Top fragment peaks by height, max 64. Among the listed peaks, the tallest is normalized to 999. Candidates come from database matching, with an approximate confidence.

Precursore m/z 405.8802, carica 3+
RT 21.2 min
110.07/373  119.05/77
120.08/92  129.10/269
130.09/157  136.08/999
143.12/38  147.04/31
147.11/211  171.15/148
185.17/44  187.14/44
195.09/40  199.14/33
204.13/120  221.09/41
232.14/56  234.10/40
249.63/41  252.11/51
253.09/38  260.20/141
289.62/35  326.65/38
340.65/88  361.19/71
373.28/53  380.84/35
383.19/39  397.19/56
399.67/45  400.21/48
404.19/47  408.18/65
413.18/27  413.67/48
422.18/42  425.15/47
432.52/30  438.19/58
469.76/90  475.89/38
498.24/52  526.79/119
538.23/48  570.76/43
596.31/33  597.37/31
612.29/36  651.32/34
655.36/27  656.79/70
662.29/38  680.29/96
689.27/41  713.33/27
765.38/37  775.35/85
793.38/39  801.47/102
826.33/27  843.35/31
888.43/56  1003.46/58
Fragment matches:
147.11 → y(1)+ +K
260.20 → y(2)+ +L
373.28 → y(3)+ +I
187.14 → y(3)++
597.37 → y(5)+ +SH
801.47 → y(7)+ +GF
469.76 → y(8)++ +H
526.79 → y(10)++ +GG
221.09 → b(2)+ +YG
843.35 → b(8)+
422.18 → b(8)++
129.10 → y(1)-H2O+
130.09 → y(1)-NH3+
413.18 → b(8)-H2O++
400.21 → parent-NH3+++
195.09 → internal GH
252.11 → internal GGH
110.07 → imm H
120.08 → imm F
136.08 → imm Y
Putative peptide: YGGHGFSHILK 99%
Modified residues: none | Molecular formula: C57H82N16O14 | Calculated mass: 1214.6196 Da | Precursor error: -0.7 ppm | Matched intensity: 57% | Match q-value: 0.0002 | Protein: N-acetyltaurine hydrolase (pter, Q0P3Z2)
Further peaks fit a co-eluting peptide: VVLGDHDIYNHEGR, charge 4, m/z 406.70; its peaks: b(2)+ 199.14, y(2)+ 232.14, y(3)+ 361.19, y(5)+ 612.29, y(6)+ 775.35, y(7)+ 888.43, y(8)+ 1003.46

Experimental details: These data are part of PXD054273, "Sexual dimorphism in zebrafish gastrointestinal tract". Source species: Danio rerio. Experimental condition: material: gastrointestinal tract. Digestion: trypsin. Instrument: Q Exactive HF; fragmentation: HCD.